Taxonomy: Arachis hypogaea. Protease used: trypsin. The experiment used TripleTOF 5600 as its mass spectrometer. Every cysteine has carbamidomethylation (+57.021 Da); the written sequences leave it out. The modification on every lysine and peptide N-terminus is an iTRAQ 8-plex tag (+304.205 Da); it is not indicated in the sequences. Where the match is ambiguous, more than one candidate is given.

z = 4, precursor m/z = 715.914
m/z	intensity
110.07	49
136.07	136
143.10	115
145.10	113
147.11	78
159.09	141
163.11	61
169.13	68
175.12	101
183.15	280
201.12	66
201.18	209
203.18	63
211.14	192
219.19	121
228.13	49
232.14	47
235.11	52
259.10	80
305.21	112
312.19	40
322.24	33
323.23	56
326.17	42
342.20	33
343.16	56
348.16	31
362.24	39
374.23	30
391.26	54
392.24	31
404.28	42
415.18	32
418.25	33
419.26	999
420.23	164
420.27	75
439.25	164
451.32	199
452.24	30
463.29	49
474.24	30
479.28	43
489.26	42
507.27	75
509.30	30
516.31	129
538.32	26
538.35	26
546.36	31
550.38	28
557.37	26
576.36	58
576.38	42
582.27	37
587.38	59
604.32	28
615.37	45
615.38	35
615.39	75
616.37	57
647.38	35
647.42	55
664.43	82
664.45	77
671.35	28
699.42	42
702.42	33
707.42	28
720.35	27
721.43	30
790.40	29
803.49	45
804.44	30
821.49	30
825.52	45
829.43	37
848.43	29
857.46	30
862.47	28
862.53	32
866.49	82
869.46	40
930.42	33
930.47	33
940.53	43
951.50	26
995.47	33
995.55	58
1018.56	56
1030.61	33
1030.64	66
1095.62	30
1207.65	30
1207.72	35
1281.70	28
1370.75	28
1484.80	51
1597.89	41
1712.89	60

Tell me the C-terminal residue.
K (lysine).

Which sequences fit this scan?
#1 NPVPIPLIDINYLVESDGRK | firm, 99%

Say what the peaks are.
y1+: 451.32
y3+: 664.45
y5+: 866.49
y6+: 995.55
y9+: 1370.75
y10+: 1484.80
y11+: 1597.89
y12+: 1712.89
y15++: 1018.56
b1+: 419.26
b2+: 516.31
b3+: 615.38
b5+: 825.52
y3-NH3+: 647.42
y6-H2O++: 489.26
y12-NH3++: 848.43
a1+: 391.26
a3+: 587.38
internal-LID: 342.20
internal-DIN: 343.16
internal-PLID: 439.25
imm. Y: 136.07
cleaved tag: 305.21

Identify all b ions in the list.
b1, b2, b3 and b5.

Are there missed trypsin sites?
The peptide has 1, after R19.

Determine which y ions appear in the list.
y1, y3, y5, y6, y9, y10, y11, y12 and y15.

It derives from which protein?
Water stress and hypersensitive response domain-containing protein (Ahy_A07g031510, A0A445C427), residues 85 to 104 (not unique: other genes encoding it, 1).